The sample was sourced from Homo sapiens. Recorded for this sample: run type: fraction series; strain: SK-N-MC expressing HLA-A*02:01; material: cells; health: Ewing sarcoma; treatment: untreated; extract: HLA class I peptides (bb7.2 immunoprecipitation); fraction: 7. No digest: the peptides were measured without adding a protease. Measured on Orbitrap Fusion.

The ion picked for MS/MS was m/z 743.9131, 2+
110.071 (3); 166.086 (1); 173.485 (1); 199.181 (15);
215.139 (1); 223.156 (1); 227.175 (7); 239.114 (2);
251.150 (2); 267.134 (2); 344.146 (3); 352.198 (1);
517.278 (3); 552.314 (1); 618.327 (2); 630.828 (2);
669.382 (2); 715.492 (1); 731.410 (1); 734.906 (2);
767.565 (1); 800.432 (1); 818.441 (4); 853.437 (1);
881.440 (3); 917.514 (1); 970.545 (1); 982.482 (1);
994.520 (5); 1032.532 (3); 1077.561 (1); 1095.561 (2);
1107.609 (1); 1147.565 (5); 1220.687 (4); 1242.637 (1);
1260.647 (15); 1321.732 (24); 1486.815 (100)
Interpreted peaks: y1 at 166.086; y2 at 267.134; y4 at 517.278; y5 at 618.327; y6 at 731.410; y7 at 818.441; y8 at 917.514; y9 at 1032.532; y10 at 1147.565; y11 at 1260.647; y11++ at 630.828; b2 at 227.175; b6 at 669.382; b9 at 970.545; b10 at 1107.609; b11 at 1220.687; b12 at 1321.732; y7-H2O at 800.432; y11-H2O at 1242.637; a2 at 199.181; p-H2O++ at 734.906; p at 1486.815; internal LT at 215.139; internal HL-CO at 223.156; internal TH at 239.114; internal HL at 251.150; internal LDD at 344.146; internal LTH at 352.198; imm. H at 110.071
Candidate sequences: {"LILDDVSLTHLTF": "almost certain, 99%"}
Mods: none; Elemental formula: C69H111N15O21; Theoretical neutral mass: 1485.8079 Da; Error: +2.5 ppm; Share of listed intensity explained: 92%; Bonds covered: 11 of 12; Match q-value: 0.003; Protein match: Prohibitin 1 (PHB1, P35232); Protein's organism: Homo sapiens; Neutral mass: 1485.812 Da